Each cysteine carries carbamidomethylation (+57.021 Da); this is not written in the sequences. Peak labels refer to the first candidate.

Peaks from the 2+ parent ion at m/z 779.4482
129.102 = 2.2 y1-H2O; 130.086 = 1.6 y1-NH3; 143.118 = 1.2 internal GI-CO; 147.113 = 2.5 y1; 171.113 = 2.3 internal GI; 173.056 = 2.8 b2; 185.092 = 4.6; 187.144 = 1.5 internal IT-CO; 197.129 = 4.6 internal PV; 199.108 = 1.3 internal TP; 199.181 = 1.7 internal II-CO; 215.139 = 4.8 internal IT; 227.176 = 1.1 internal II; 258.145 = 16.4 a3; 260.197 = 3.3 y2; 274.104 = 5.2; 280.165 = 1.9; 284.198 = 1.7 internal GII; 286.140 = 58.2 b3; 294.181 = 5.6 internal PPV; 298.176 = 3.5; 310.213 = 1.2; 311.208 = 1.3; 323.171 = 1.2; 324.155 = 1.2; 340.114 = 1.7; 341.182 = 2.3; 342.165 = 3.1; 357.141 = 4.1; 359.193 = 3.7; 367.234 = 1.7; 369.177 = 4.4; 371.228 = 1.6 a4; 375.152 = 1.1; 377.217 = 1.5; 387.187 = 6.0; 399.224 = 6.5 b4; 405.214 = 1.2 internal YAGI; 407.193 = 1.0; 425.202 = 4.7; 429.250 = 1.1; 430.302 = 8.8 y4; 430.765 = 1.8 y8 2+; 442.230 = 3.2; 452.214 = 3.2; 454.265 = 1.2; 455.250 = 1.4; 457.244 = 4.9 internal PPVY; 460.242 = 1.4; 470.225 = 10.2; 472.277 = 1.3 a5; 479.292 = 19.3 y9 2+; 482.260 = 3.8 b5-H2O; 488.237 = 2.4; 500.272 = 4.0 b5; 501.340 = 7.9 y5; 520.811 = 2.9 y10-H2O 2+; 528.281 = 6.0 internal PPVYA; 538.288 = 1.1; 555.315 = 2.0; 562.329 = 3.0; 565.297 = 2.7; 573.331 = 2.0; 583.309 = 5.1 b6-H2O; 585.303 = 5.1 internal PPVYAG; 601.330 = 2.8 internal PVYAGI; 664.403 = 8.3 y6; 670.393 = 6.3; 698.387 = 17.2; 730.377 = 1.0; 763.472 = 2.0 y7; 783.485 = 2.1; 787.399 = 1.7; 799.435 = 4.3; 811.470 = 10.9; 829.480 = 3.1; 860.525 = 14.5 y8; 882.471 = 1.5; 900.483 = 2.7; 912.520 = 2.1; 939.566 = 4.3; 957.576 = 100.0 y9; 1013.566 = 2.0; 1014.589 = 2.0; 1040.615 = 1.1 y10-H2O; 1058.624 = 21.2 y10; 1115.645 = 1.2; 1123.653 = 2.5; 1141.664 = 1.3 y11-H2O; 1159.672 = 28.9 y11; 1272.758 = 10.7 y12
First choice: DGIITTPPVYAGILK
How sure: firm, 99%
Chemical formula: C73H120N16O21; Calculated mass: 1556.8814 Da; Precursor mass error: +0.3 ppm; Intensity explained: 71%

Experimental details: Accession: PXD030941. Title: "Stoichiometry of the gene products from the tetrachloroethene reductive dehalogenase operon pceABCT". The analysed material came from Dehalobacter restrictus. Digestion of the proteins employed trypsin. Run on Orbitrap Exploris 480, fragmented with HCD.